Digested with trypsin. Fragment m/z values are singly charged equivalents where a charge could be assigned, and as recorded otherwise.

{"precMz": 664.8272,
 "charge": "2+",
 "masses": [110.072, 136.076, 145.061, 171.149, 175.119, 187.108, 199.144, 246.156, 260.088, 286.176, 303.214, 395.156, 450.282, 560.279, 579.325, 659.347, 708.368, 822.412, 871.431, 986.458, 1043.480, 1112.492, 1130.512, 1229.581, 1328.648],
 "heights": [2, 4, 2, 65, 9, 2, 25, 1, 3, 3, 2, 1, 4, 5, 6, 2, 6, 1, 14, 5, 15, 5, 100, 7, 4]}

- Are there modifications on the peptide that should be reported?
  None to report.

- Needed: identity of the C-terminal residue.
  R, arginine.

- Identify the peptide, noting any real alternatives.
  VVSGDYEEFKR (prob. 0.99)

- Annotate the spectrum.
  1130.512: y9+
171.149: a2+
199.144: b2+
1043.480: y8+
871.431: y6+
175.119: y1+
1229.581: y10+
708.368: y5+
579.325: y4+
986.458: y7+
1112.492: y9-H2O+
450.282: y3+
136.076: immonium Y
1328.648: precursor+
260.088: int. SGD
286.176: b3+
145.061: int. SG
303.214: y2+
187.108: int. VS